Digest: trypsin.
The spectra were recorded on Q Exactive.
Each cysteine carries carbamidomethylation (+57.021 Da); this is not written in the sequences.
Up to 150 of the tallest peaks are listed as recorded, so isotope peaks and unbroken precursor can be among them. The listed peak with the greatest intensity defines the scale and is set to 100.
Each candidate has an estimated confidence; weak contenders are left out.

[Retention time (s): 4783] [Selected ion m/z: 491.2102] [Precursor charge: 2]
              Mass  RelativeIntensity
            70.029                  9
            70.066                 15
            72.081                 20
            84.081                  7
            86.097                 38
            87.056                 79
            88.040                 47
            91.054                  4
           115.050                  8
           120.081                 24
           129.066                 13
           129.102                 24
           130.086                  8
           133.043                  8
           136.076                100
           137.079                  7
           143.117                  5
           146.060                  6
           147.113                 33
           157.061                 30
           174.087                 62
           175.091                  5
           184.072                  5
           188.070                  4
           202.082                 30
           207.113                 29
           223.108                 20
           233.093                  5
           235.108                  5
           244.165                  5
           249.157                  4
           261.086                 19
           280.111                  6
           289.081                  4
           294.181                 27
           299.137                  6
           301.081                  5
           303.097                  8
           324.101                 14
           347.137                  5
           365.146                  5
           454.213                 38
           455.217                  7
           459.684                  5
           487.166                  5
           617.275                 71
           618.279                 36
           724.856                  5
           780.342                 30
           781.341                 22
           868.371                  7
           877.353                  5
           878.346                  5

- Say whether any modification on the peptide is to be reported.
  No modifications to list.

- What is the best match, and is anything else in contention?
  - NSYYCFK [99%]

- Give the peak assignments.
  immonium K-NH3 = 84.081, a_1 = 87.056, immonium F = 120.081, y_1-H2O = 129.102, y_1-NH3 = 130.086, immonium C(cam) = 133.043, immonium Y = 136.076, immonium Y+i = 137.079, y_1 = 147.113, a_2 = 174.087, a_2+i = 175.091, b_2-H2O = 184.072, b_2 = 202.082, y_2 = 294.181, internal-YC = 324.101, b_3-H2O = 347.137, b_3 = 365.146, y_3 = 454.213, y_3+i = 455.217, internal-YYC = 487.166, y_4 = 617.275, y_4+i = 618.279, y_5 = 780.342, y_5+i = 781.341

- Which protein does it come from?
  Probable serine protease inhibitor (THAPSDRAFT_23814, B8C789, Thalassiosira pseudonana), residues 467 to 473; number of other genes with the same peptide: 1.

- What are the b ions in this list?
  b2 and b3.

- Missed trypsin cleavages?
  No, none.